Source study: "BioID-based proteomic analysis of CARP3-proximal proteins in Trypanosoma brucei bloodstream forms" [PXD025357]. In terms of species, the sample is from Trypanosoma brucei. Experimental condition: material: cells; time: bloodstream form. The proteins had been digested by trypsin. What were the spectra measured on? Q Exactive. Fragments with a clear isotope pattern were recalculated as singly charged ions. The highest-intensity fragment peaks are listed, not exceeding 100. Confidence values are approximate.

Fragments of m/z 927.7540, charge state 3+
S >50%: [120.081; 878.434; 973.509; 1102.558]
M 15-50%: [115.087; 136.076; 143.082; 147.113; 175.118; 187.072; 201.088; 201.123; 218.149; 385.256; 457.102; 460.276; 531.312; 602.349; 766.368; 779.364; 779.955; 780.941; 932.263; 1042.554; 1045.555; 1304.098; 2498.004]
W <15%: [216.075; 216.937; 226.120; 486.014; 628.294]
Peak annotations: 147.113 [y1]; 218.149 [y2]; 460.276 [y4]; 531.312 [y5]; 602.349 [y6]; 973.509 [y9]; 1102.558 [y10]; 143.082 [b2]; 201.123 [y2-NH3]; 115.087 [a2]; 187.072 [internal-AD]; 201.088 [internal-AE]; 120.081 [F immonium]
Candidate peptides:
- AAEADDDDIDLFGETTEEELAALEAK (prob. 90%)
Modified residues: none | Calculated monoisotopic mass: 2780.2400 Da | Error: +0.1 ppm | Observed mass: 2780.240 Da